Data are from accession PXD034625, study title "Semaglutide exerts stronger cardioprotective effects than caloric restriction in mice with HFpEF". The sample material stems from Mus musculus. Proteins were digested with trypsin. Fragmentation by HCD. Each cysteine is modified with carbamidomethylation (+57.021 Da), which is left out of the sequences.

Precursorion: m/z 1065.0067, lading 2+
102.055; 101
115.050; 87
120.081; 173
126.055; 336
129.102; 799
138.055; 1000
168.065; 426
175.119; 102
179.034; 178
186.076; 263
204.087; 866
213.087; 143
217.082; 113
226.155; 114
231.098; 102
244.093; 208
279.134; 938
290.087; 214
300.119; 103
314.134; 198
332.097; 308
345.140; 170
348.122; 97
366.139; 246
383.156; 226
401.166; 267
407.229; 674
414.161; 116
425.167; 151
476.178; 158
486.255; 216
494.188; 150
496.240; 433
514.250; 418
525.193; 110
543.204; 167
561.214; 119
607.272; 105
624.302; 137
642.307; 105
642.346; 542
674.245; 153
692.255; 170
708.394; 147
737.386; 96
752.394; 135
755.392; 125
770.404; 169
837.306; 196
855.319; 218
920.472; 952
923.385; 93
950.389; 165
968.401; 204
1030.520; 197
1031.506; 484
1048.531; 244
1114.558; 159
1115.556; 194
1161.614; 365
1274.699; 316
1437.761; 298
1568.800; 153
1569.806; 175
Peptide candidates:
1. GGETSEMYLIQPDTSIKPY, 0.99
PTMs: none
Elemental formula: C94H145N21O33S
Calculated monoisotopic mass: 2128.0034 Da
Explained intensity: 54%
Bond coverage: 12 of 18
Taxon: Mus musculus
Observed mass: 2127.999 Da
Fragment matches: 279.13 [y2]; 407.23 [y3]; 708.39 [y6]; 920.47 [y8]; 1048.53 [y9]; 1161.61 [y10]; 1274.70 [y11]; 1437.76 [y12]; 1568.80 [y13]; 115.05 [b2]; 244.09 [b3]; 345.14 [b4]; 561.21 [b6]; 692.26 [b7]; 855.32 [b8]; 968.40 [b9]; 1030.52 [y9-H2O]; 1031.51 [y9-NH3]; 414.16 [b5-H2O]; 543.20 [b6-H2O]; 674.25 [b7-H2O]; 837.31 [b8-H2O]; 950.39 [b9-H2O]; 213.09 [internal PD]; 217.08 [internal SE]; 226.16 [internal KP]; 231.10 [internal ET]; 314.13 [internal PDT]; 348.12 [internal SEM]; 401.17 [internal PDTS]; 514.25 [internal PDTSI]; 642.35 [internal PDTSIK]; 102.06 [immonium E]; 1569.81 [y13 13C]